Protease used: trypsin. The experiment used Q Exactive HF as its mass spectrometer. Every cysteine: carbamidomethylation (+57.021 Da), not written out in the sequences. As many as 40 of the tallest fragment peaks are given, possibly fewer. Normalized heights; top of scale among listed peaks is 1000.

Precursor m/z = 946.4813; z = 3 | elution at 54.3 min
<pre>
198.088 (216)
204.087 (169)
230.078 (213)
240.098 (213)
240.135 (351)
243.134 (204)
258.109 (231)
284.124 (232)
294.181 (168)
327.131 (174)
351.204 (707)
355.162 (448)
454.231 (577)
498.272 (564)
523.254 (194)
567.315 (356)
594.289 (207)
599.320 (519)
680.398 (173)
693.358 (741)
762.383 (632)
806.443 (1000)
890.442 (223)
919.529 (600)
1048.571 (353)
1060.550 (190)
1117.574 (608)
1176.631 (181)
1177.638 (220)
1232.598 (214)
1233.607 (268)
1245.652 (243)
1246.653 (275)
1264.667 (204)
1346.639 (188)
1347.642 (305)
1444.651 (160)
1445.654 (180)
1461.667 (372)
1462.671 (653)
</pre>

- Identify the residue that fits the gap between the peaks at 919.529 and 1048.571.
  Difference 129.042, in line with glutamate (E) (residue mass 129.043).

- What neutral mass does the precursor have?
  The neutral mass is 2836.422 Da, from (m/z − 1.00728) × 3.

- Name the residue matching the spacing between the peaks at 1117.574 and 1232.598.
  Subtraction gives 115.024, which matches the residue mass of aspartate (D) (115.027).

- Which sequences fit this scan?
  1. [Gln->pyro-Glu]-QKPGEAVILEQSIDNDGLGQYTFGFK: 99%

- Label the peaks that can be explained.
  m/z 230.078: internal-DN
m/z 240.098: internal-EQ-18
m/z 240.135: b2
m/z 243.134: internal-LE
m/z 258.109: internal-EQ
m/z 284.124: internal-PGE
m/z 294.181: y2
m/z 351.204: y3
m/z 355.162: internal-PGEA
m/z 454.231: internal-PGEAV
m/z 498.272: y4
m/z 523.254: b5
m/z 567.315: internal-PGEAVI
m/z 594.289: b6
m/z 599.320: y5
m/z 693.358: b7
m/z 762.383: y6
m/z 806.443: b8
m/z 890.442: y7
m/z 919.529: b9
m/z 1048.571: b10
m/z 1060.550: y9
m/z 1117.574: y10
m/z 1176.631: b11
m/z 1177.638: b11 isotope
m/z 1232.598: y11
m/z 1233.607: y11 isotope
m/z 1245.652: b12-18
m/z 1246.653: b12-18 isotope
m/z 1346.639: y12
m/z 1347.642: y12 isotope
m/z 1444.651: y13-17
m/z 1445.654: y13-17 isotope
m/z 1461.667: y13
m/z 1462.671: y13 isotope

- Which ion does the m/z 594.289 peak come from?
  m/z 594.289: b6, the first 6 residues (QKPGEA), charge 1+.